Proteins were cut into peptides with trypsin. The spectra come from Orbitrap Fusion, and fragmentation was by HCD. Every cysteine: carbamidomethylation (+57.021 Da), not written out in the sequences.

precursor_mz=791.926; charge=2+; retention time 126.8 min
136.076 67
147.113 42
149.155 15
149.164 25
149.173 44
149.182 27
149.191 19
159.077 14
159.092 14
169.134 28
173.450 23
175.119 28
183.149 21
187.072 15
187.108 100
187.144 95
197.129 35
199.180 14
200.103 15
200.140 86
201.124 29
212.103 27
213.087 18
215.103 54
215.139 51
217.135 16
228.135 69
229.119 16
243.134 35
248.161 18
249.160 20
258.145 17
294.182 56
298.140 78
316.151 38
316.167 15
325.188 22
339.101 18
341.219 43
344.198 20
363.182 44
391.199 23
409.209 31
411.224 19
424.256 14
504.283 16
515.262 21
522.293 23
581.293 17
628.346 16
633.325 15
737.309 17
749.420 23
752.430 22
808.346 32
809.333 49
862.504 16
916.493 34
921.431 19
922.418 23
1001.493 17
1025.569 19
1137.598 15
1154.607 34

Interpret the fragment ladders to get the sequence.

A neutral mass of 1581.837 Da follows from the precursor at m/z 791.926 with charge 2+.

y fragments, read from the C-terminus, starting with one water and one proton (19.018):
y1 147.113: +128.095 = K
y2 294.182: +147.069 = F
y3 409.209: +115.027 = D
y4 522.293: +113.084 = L/I
y6 749.420: +227.127 = a gap consistent with A + R, or L/I + N, or Q + V
y7 862.504: +113.084 = L/I
y8 1025.569: +163.065 = Y
y9 1154.607: +129.038 = E
The last y ion falls 428.24 short of MH+, which corresponds to an unresolved gap

b fragments, read from the N-terminus, starting with one proton (1.007):
b2 215.103: +214.096 = a gap consistent with D + V
b3 316.151: +101.048 = T

Across the two ladders, b 316.151 to the complement of y 1154.607: 113.09 = L/I

Combined: [gap 214.096]TLEYL[gap 227.127]LDFK. These steps give only the mass of each gap. L is written for L/I.

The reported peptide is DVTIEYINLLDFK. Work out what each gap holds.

Gap 214.096 -> DV (214.095)
Gap 227.127 -> NL (227.127)
Its calculated mass is 1581.829 Da, and the precursor gives 1581.837.

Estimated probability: 99%
Explained peaks: {"immonium Y": 136.076, "y1": 147.113, "a2": 187.108, "b2": 215.103, "y2": 294.182, "b3-H2O": 298.140, "b3": 316.151, "INL internal": 341.219, "y3-H2O": 391.199, "y3": 409.209, "b4-H2O": 411.224, "y4-H2O": 504.283, "y4": 522.293, "y6": 749.420, "y7": 862.504, "y8": 1025.569, "y9": 1154.607}